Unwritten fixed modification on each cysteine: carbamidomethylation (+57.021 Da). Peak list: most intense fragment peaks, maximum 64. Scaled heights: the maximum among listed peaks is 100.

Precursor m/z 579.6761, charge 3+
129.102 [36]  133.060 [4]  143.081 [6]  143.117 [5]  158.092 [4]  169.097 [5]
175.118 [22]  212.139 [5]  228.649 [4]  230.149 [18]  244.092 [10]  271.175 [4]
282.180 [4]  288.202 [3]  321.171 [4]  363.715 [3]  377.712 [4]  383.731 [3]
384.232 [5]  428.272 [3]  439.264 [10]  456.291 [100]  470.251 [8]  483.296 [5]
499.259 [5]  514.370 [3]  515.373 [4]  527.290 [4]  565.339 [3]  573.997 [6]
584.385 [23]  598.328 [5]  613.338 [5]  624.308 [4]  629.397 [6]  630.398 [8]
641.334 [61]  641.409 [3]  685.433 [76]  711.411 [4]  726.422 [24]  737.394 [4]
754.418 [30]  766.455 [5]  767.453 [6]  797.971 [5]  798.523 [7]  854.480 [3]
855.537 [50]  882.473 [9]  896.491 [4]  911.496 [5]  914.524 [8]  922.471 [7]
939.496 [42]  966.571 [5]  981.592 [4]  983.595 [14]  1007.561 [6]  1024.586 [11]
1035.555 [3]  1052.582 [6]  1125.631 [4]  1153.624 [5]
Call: (+43.01)-VLRDNIQGITKPAIR
Estimated confidence: 99%
Molecular formula: C75H133N25O22
Share of listed intensity explained: 82%
Source protein: Histone H4 (H4C1, P62805)
Organism: Homo sapiens
Neutral mass: 1736.006 Da
Labelled peaks: {"b(1)": 143.081, "y(1)-NH3": 158.092, "internal PA": 169.097, "y(1)": 175.118, "internal TK-H2O": 212.139, "y(4)++": 228.649, "internal TK": 230.149, "y(2)-NH3": 271.175, "internal PAI": 282.180, "y(2)": 288.202, "b(5)++": 321.171, "b(6)++": 377.712, "y(8)++": 428.272, "y(4)-NH3": 439.264, "y(4)": 456.291, "b(8)++": 470.251, "y(9)-H2O++": 483.296, "internal LRDN": 499.259, "b(4)": 527.290, "parent-NH3+++": 573.997, "y(5)": 584.385, "a(5)": 613.338, "b(5)-NH3": 624.308, "b(5)": 641.334, "y(6)": 685.433, "a(6)": 726.422, "b(6)-NH3": 737.394, "b(6)": 754.418, "y(14)++": 797.971, "y(7)": 798.523, "a(7)": 854.480, "y(8)": 855.537, "b(7)": 882.473, "a(8)": 911.496, "b(8)-NH3": 922.471, "b(8)": 939.496, "y(9)-NH3": 966.571, "y(9)": 983.595, "a(9)": 1024.586, "b(9)-NH3": 1035.555, "b(9)": 1052.582, "a(10)": 1125.631, "b(10)": 1153.624}

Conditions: Taxonomy: Homo sapiens. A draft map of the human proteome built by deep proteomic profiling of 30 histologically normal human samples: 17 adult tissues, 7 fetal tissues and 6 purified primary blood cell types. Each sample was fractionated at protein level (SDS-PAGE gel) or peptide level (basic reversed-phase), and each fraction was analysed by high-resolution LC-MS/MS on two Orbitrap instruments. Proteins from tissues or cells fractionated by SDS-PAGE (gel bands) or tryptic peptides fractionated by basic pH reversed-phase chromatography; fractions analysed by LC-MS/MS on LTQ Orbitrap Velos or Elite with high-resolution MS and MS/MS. Experimental condition: clinical group: histologically normal; time: fetal; material: testis; extract: basic reversed-phase peptide fractionation; method: basic reversed-phase fractionation, LTQ Orbitrap Elite; fraction: 27. The proteins had been digested by trypsin. The technique used to fragment the peptides was HCD.